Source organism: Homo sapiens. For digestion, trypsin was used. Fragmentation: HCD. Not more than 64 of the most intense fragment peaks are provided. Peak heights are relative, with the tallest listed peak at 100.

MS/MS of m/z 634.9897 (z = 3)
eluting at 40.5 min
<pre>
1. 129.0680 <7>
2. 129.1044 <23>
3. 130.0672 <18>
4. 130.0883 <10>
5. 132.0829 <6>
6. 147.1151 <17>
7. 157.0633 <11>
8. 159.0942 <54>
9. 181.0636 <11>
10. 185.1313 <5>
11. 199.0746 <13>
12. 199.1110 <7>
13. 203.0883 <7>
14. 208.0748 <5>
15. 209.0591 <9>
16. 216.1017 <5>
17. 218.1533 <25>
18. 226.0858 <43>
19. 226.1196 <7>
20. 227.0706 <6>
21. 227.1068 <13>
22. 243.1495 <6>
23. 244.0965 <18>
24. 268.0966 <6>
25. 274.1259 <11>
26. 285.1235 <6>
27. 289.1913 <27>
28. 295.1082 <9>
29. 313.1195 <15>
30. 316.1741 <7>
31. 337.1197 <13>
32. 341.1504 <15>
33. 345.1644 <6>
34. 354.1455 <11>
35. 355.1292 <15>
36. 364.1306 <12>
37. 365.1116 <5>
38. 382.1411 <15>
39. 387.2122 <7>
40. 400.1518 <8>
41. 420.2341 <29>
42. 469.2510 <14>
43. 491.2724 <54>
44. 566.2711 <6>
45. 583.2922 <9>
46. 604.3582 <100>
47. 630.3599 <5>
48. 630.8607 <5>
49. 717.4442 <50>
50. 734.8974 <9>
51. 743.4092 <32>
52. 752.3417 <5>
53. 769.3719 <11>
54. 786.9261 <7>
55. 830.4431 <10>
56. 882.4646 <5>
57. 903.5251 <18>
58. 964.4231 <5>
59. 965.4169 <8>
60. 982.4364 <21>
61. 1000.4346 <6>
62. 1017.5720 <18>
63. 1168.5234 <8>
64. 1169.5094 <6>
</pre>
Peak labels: y1 +K = 147.1151, y2 +A = 218.1533, y3 +A = 289.1913, y4 +M = 420.2341, y5 +A = 491.2724, y6 +L = 604.3582, y7 +L = 717.4442, y8 +W = 903.5251, y9 +N = 1017.5720, y11++ +NK = 630.3599, y13++ +PE = 743.4092, y14++ +S = 786.9261, y15++ +S = 830.4431, b2 +EN = 244.0965, y1-H2O = 129.1044, y1-NH3 = 130.0883, y13-NH3++ = 734.8974, b2-H2O = 226.0858, b2-NH3 = 227.0706, b3-H2O = 313.1195, b4-H2O = 400.1518, b9-H2O = 982.4364, b10-H2O = 1168.5234, b10-NH3 = 1169.5094, a2 = 216.1017, int. LA = 185.1313, int. PE-CO = 199.1110, int. AM = 203.0883, int. PE = 227.1068, int. NK = 243.1495, int. AMA = 274.1259, int. LAM = 316.1741, int. PEN = 341.1504, int. AMAA = 345.1644, int. LAMA = 387.2122, int. PENK = 469.2510, int. PENKN = 583.2922, int. PENKNW = 769.3719, W immonium = 159.0942, y11++ 13C = 630.8607
First choice: ENSSPENKNWLLAMAAK
How sure: 99%
Other possibilities: none
Precursor error: +8.8 ppm
Intensity explained: 78%
Bond coverage: 13 of 16
Protein: Denticleless protein homolog (DTL, Q9NZJ0)